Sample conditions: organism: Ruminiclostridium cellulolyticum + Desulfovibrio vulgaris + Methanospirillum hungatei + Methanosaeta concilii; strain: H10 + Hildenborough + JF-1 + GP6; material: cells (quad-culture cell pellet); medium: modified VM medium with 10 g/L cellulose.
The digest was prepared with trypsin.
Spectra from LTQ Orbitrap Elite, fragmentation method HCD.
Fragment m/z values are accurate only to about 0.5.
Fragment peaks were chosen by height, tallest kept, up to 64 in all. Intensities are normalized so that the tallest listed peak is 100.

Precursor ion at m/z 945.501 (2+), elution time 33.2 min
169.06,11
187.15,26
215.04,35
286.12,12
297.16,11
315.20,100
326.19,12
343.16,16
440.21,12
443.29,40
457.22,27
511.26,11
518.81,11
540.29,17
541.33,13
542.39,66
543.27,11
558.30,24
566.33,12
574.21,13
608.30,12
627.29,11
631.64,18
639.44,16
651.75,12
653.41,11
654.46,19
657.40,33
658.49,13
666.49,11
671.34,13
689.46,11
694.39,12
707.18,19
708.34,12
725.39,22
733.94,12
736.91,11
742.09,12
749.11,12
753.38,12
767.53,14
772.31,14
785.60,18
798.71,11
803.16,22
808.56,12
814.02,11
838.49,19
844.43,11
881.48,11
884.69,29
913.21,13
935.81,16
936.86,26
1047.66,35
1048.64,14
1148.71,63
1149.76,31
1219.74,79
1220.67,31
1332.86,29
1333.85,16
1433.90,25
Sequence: DVAGNTLATYVQDVKPAK
Conf.: near certain, 99%
Other possibilities: none
Molecular formula: C83H136N22O28
Monoisotopic mass: 1888.9894 Da
Matched intensity: 71%
Stretches of unproven order: D1-V2, P16-K18
Annotation:
187.15  a2
215.04  b2
286.12  b3
297.16  y3-H2O
315.20  y3
343.16  b4
440.21  b5-NH3
443.29  y4
457.22  b5
540.29  b6-H2O
542.39  y5
543.27  y5 iso1
558.30  b6
639.44  y6-H2O
653.41  b7-H2O
654.46  b7-NH3
657.40  y6
658.49  y6 iso1
671.34  b7
725.39  b8-NH3
767.53  y7-H2O
785.60  y7
803.16  y15++
838.49  y16++
884.69  y8
1047.66  y9
1048.64  y9 iso1
1148.71  y10
1149.76  y10 iso1
1219.74  y11
1220.67  y11 iso1
1332.86  y12
1333.85  y12 iso1
1433.90  y13